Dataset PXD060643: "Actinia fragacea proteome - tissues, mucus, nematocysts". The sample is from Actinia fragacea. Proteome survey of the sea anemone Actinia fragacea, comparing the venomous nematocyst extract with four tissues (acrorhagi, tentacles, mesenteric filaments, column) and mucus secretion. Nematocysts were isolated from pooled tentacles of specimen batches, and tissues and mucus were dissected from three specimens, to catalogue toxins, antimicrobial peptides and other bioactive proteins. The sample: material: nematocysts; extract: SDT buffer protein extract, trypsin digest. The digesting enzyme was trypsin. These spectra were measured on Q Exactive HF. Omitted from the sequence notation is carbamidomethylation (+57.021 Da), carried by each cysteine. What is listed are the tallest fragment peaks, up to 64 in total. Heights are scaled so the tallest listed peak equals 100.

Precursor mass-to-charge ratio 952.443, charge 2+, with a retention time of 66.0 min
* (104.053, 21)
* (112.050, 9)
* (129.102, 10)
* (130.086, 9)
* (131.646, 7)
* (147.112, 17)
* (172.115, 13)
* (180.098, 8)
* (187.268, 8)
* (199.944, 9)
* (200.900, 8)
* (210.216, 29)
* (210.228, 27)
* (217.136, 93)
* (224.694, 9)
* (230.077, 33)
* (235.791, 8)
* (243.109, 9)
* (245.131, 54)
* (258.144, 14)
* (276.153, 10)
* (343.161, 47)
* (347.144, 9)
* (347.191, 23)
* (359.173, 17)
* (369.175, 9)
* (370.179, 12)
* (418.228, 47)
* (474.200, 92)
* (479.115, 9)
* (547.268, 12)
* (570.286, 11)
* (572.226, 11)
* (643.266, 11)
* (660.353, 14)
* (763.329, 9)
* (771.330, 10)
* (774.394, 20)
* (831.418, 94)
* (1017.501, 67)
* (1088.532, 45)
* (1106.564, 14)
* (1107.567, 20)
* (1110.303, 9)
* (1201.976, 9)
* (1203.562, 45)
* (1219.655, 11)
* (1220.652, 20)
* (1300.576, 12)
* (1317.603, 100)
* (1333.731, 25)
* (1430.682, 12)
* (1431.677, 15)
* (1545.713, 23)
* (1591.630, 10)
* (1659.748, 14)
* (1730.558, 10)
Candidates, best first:
1. MINDINDAWGNLEAAEK (0.99)
Modified residues: none; Bond coverage: 15 of 16; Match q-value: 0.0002; Protein match: Alpha-actinin-1-like (LOC116297027, A0A6P8HXB0); Protein positions: 355-371; Neutral mass: 1902.871 Da
Matched peaks: 104.053 -> M immonium, 129.102 -> y1-H2O+, 130.086 -> y1-NH3+, 147.112 -> y1+, 217.136 -> a2+, 230.077 -> int(ND), 245.131 -> b2+, 258.144 -> y2-H2O+, 276.153 -> y2+, 343.161 -> int(IND), 347.191 -> y3+, 359.173 -> b3+, 418.228 -> y4+, 474.200 -> b4+, 547.268 -> y5+, 660.353 -> y6+, 774.394 -> y7+, 831.418 -> y8+, 1017.501 -> y9+, 1088.532 -> y10+, 1203.562 -> y11+, 1300.576 -> y12-NH3+, 1317.603 -> y12+, 1430.682 -> y13+, 1431.677 -> y13+ iso1, 1545.713 -> y14+, 1659.748 -> y15+